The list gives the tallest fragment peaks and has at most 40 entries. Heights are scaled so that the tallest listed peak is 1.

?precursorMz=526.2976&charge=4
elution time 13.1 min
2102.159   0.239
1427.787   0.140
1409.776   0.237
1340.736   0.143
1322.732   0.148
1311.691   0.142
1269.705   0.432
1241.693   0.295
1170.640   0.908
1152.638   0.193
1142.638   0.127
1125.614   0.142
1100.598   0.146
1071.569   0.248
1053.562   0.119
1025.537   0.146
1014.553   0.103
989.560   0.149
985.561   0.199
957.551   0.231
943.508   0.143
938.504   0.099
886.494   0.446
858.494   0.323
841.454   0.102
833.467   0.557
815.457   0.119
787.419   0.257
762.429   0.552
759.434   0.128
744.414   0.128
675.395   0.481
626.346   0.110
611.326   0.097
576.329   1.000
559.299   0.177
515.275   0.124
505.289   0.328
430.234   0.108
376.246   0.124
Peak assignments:
376.25: y3
505.29: y4
576.33: y5
675.40: y6
762.43: y7
833.47: y8
989.56: y10
559.30: y11++
815.46: y16++
787.42: b8
886.49: b9
985.56: b10
1170.64: b12
1269.71: b13
1340.74: b14
1427.79: b15
744.41: y7-H2O
1100.60: y11-NH3
1152.64: b12-H2O
626.35: b13-H2O++
1322.73: b14-H2O
1409.78: b15-H2O
759.43: a8
858.49: a9
957.55: a10
1142.64: a12
2102.16: precursor
Call: VGSKTKEGVVQGVASVAEKTK
Conf.: very high, 99%
Modifications: none; Bond coverage: 12 of 20; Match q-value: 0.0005; From protein: Beta-synuclein (Sncb, Q63754); Residues: 40-60; Taxon: Rattus norvegicus

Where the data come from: The sample was prepared from Rattus norvegicus. The sample: material: striatal slice releasate; extract: C18 microbead capture. There was no protease digestion in this experiment. What were the spectra measured on? timsTOF Pro 2.